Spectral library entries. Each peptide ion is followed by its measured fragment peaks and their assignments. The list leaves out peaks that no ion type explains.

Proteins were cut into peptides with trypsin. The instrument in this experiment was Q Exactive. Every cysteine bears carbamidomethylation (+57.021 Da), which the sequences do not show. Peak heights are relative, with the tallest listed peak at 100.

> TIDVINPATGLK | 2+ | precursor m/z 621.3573
187.145 (100) <a2+>
1027.583 (50) <y10+>
330.167 (25) <b3+>
215.140 (24) <b2+>
86.097 (22) <immonium L/I>
586.359 (20) <y6+>
813.487 (19) <y8+>
700.405 (16) <y7+>
129.103 (12) <y1-H2O+>
429.237 (8) <b4+>
147.114 (7) <y1+>
912.546 (7) <y9+>
187.110 (4) <int. DV-CO>
418.267 (3) <y4+>
171.115 (3) <int. GL>
229.120 (3) <int. ID>
130.087 (2) <y1-NH3+>
215.105 (2) <int. DV>
317.221 (2) <y3+>
401.243 (2) <y4-NH3+>
201.124 (2) <int. ID-CO>
Certainty: 99%

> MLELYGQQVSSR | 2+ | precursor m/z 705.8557
217.138 (100) <a2+>
761.395 (100) <y7+>
924.460 (95) <y8+>
374.176 (62) <b3+>
245.132 (56) <b2+>
1037.549 (44) <y9+>
1166.591 (43) <y10+>
104.054 (20) <immonium M>
349.187 (16) <y3+>
175.121 (9) <y1+>
448.256 (9) <y4+>
136.077 (8) <immonium Y>
576.311 (8) <y5+>
1279.658 (6) <y11+>
101.072 (5) <immonium Q>
Certainty: 99%

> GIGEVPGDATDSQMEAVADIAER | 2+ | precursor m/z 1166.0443
1875.847 (100) <y18+>
938.429 (76) <y18++>
357.179 (23) <b4+>
674.346 (19) <y6+>
428.254 (19) <a5+>
488.285 (18) <y4+>
286.140 (16) <int. GEV>
1320.635 (15) <y12+ isotope>
1319.628 (15) <y12+>
187.072 (14) <int. GE>
1104.535 (13) <y10+>
557.224 (13) <int. PGDATD>
1434.660 (12) <y13+>
1606.746 (11) <y15+>
844.458 (11) <y8+>
929.425 (11) <y18-H2O++>
973.505 (10) <y9+>
1535.707 (10) <y14+>
456.248 (10) <b5+>
1779.798 (10) <y17+ isotope>
1858.815 (9) <y18-NH3+>
375.202 (9) <y3+>
603.314 (8) <y5+>
175.119 (5) <y1+>
1778.782 (5) <y17+>
228.134 (5) <b3+>
171.113 (4) <b2+>
438.235 (4) <b5-H2O+>
1232.590 (4) <y11+>
987.962 (4) <y19++>
270.110 (4) <int. PGD>
773.428 (4) <y7+>
339.164 (3) <b4-H2O+>
329.183 (2) <a4+>
Certainty: 99%

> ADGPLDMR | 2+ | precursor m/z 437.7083
86.097 (100) <immonium L/I>
306.161 (53) <y2+>
70.066 (37) <immonium P>
175.120 (35) <y1+>
316.167 (25) <y5++>
187.072 (24) <b2+>
421.189 (23) <y3+>
688.342 (21) <y6+>
534.272 (20) <y4+>
159.077 (19) <a2+>
631.323 (8) <y5+>
785.362 (7) <y7-H2O+>
Certainty: 99%

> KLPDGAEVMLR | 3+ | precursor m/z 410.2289
419.245 (100) <y3+>
518.314 (68) <y4+>
86.097 (59) <immonium L/I>
102.056 (54) <immonium E>
175.120 (47) <y1+>
288.204 (42) <y2+>
647.360 (32) <y5+>
341.147 (27) <int. PDGA>
511.290 (25) <b5+>
104.054 (23) <immonium M>
629.346 (22) <y5-H2O+>
470.190 (21) <int. PDGAE>
270.109 (18) <int. PDG>
711.369 (17) <b7+>
582.329 (16) <b6+>
271.177 (10) <y2-NH3+>
494.263 (10) <b5-NH3+>
Certainty: 99%

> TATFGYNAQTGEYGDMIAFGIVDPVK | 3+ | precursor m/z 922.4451
945.544 (100) <y9+>
727.438 (71) <y7+>
343.235 (68) <y3+>
874.509 (65) <y8+>
458.263 (36) <y4+>
1058.625 (29) <y10+>
1576.668 (27) <b15+>
336.120 (25) <int. YGD>
1241.545 (22) <b12+>
557.332 (17) <y5+>
670.418 (16) <y6+>
1361.715 (14) <y13+>
826.378 (12) <b8+>
1189.664 (12) <y11+>
954.441 (11) <b9+>
1055.478 (9) <b10+>
641.295 (9) <b6+>
1038.468 (8) <b10-NH3+>
1037.479 (8) <b10-H2O+>
256.130 (8) <b3-H2O+>
1707.704 (8) <b16+>
623.292 (7) <b6-H2O+>
274.142 (5) <b3+>
389.220 (5) <int. IAFG>
Certainty: 99%